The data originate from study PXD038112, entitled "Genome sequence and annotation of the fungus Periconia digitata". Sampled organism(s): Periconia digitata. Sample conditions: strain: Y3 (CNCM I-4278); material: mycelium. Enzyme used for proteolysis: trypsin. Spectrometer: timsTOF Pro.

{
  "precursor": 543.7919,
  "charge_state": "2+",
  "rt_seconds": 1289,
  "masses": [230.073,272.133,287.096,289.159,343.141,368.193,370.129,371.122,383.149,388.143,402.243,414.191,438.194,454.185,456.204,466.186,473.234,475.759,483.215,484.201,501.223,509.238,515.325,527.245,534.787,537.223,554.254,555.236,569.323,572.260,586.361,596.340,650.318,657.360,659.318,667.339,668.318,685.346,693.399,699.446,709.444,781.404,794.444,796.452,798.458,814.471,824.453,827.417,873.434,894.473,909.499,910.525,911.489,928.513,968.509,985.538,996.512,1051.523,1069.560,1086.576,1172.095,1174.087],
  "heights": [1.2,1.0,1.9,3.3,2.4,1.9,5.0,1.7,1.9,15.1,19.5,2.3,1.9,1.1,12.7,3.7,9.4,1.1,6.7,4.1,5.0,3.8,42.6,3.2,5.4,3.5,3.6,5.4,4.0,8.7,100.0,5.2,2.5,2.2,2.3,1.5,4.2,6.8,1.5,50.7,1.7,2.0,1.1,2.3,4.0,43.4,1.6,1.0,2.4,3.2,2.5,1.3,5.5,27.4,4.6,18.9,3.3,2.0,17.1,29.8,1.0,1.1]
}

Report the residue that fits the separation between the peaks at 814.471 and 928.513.
A gap of 114.042 fits asparagine (N), residue mass 114.043.

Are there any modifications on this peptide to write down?
None to report.

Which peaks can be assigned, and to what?
230.073 int ND; 272.133 y2-NH3; 287.096 int GND; 289.159 y2; 370.129 b4-H2O; 388.143 b4; 402.243 y3; 473.234 a5; 483.215 b5-H2O; 484.201 b5-NH3; 501.223 b5; 515.325 y4; 534.787 p-H2O++; 554.254 b6-H2O; 555.236 b6-NH3; 572.260 b6; 586.361 y5; 667.339 b7-H2O; 668.318 b7-NH3; 685.346 b7; 699.446 y6; 781.404 b8-NH3; 814.471 y7; 911.489 y8-NH3; 928.513 y8; 968.509 y9-NH3; 985.538 y9; 1086.576 p

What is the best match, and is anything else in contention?
* TGNDLALINR - 99%